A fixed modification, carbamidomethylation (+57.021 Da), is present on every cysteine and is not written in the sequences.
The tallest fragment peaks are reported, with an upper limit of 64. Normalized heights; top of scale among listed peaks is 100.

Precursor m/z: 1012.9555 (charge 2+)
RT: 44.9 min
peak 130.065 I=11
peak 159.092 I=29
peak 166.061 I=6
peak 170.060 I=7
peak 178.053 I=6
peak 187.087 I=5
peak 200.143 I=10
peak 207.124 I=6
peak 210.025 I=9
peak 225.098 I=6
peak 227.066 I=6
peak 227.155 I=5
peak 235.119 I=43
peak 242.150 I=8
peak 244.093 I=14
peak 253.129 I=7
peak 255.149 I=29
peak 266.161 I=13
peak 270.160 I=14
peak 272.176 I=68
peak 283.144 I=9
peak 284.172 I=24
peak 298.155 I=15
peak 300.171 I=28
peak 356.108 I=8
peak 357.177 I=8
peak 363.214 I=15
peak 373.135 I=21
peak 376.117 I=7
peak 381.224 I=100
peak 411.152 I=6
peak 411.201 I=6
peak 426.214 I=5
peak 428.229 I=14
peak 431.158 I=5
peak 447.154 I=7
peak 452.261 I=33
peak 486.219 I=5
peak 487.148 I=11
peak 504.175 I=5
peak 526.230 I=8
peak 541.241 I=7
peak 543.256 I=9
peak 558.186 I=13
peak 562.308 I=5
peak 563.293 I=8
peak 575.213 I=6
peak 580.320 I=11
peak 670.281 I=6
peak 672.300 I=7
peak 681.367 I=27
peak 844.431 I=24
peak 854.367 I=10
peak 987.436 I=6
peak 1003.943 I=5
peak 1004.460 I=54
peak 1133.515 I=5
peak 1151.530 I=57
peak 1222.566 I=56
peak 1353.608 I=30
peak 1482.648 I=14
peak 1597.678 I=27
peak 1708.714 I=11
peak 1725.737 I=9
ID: WLQDEMAFCYTQAPHK (prob. 99%)
PTMs: only the fixed ones; Precursor error: +2.2 ppm; Share of listed intensity explained: 79%; Bond coverage: 13 of 15; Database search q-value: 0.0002; Precursor neutral mass: 2023.896 Da
Fragment assignments: W immonium at 159.092, int(PH-CO) at 207.124, int(PH) at 235.119, int(LQ) at 242.150, int(QD) at 244.093, y2-H2O at 266.161, a2 at 272.176, y2 at 284.172, b2 at 300.171, int(LQD) at 357.177, y3-H2O at 363.214, int(QDE) at 373.135, int(DEM) at 376.117, y3 at 381.224, b3-NH3 at 411.201, b3 at 428.229, int(DEMA) at 447.154, y4 at 452.261, int(LQDE) at 486.219, int(QDEM) at 504.175, b4-NH3 at 526.230, b4 at 543.256, y5-NH3 at 563.293, y5 at 580.320, b5 at 672.300, y6 at 681.367, y7 at 844.431, y14-H2O++ at 854.367, y8-NH3 at 987.436, p-H2O++ at 1003.943, y8 at 1004.460, y9-H2O at 1133.515, y9 at 1151.530, y10 at 1222.566, y11 at 1353.608, y12 at 1482.648, y13 at 1597.678, y14-NH3 at 1708.714, y14 at 1725.737

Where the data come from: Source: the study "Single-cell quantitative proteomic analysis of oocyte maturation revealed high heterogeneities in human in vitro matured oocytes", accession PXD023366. Organism(s): Homo sapiens. Sample details: material: oocyte (single cell); time: metaphase II; treatment: in vivo maturation. Protease used: trypsin. Instrument used: Q Exactive HF. Fragmentation used: HCD.